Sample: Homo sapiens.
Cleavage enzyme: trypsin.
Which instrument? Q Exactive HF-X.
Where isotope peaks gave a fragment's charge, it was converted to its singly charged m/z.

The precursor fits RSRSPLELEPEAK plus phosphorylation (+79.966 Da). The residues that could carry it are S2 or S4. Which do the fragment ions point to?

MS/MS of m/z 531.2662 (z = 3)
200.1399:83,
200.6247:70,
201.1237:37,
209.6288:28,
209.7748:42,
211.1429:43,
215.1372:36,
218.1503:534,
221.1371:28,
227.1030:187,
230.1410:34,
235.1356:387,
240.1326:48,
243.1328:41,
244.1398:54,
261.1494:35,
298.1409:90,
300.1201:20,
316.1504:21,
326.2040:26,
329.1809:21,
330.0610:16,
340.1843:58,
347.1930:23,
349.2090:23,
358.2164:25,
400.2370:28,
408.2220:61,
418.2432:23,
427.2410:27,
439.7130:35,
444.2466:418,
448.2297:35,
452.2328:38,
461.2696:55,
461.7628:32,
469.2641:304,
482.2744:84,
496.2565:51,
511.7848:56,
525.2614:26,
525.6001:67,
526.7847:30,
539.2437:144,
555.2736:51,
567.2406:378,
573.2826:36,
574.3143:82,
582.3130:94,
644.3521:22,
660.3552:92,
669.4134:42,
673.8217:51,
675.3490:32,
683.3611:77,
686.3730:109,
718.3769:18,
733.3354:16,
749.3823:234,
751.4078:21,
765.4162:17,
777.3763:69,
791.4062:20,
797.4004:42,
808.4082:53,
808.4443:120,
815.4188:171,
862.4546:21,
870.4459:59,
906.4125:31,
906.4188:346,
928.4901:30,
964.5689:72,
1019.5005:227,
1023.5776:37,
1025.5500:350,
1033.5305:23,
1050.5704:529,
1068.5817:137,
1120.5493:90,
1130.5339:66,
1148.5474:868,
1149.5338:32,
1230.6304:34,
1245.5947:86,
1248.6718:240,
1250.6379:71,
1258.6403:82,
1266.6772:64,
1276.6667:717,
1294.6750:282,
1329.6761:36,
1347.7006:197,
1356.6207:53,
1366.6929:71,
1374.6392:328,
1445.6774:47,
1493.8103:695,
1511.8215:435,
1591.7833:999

S4 accounts for b3++ at 200.6247, b2 at 244.1398 and b3 at 400.2370, which S2 cannot do. Site: S4. Peptide: RSRS(ph)PLELEPEAK.

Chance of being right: 0.99
Fragment matches:
200.1399  y2-H2O
200.6247  b3++
201.1237  y2-NH3
211.1429  internal-PL
215.1372  internal-LE-CO
218.1503  y2
227.1030  internal-EP
235.1356  b4-H3PO4++
243.1328  internal-LE
244.1398  b2
298.1409  internal-PEA
329.1809  y3-H2O
340.1843  internal-PLE
347.1930  y3
400.2370  b3
444.2466  y4
461.2696  b8-H3PO4++
469.2641  b4-H3PO4
525.2614  parent-H2O+++
539.2437  a4
555.2736  y5-H2O
567.2406  b4
573.2826  y5
574.3143  b10-H3PO4++
582.3130  internal-PLELE
686.3730  y6
749.3823  a6
777.3763  b6
797.4004  y7-H2O
808.4443  b7-H3PO4
815.4188  y7
906.4188  b7
928.4901  y8
1019.5005  b8
1025.5500  y9
1050.5704  b9-H3PO4
1120.5493  a9
1130.5339  b9-H2O
1148.5474  b9
1245.5947  b10
1276.6667  b11-H3PO4
1347.7006  b12-H3PO4
1356.6207  b11-H2O
1374.6392  b11
1445.6774  b12
1591.7833  parent